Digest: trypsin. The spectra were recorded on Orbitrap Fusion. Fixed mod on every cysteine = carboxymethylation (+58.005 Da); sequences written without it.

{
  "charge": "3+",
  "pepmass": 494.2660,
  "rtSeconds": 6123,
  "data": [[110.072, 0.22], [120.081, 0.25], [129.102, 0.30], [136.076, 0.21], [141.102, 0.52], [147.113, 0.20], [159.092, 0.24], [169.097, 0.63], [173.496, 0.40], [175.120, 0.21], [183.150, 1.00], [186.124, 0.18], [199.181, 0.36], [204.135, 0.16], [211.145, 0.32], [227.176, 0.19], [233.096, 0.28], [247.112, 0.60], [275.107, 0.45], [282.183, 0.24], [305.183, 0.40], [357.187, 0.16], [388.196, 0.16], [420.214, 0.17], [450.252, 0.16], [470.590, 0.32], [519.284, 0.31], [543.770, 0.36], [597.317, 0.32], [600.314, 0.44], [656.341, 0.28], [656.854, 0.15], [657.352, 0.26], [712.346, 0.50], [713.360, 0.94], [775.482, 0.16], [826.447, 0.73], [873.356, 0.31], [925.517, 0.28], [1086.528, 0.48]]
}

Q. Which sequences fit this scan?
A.
1. APIICVLGHVDTGK 99%

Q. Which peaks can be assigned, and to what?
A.
| m/z | ion |
|---|---|
| 110.07 | Imm-H |
| 129.10 | y(1)-H2O |
| 141.10 | a(2) |
| 147.11 | y(1) |
| 169.10 | b(2) |
| 183.15 | int. PI-CO |
| 186.12 | y(2)-H2O |
| 199.18 | int. II-CO |
| 204.14 | y(2) |
| 211.15 | int. PI |
| 227.18 | int. II |
| 247.11 | int. IC-CO |
| 275.11 | int. IC |
| 282.18 | b(3) |
| 305.18 | y(3) |
| 357.19 | y(7)++ |
| 420.21 | y(4) |
| 470.59 | y(13)+++ |
| 519.28 | y(5) |
| 543.77 | y(10)++ |
| 600.31 | y(11)++ |
| 656.34 | y(6) |
| 656.85 | y(12)++ |
| 713.36 | y(7) |
| 826.45 | y(8) |
| 925.52 | y(9) |
| 1086.53 | y(10) |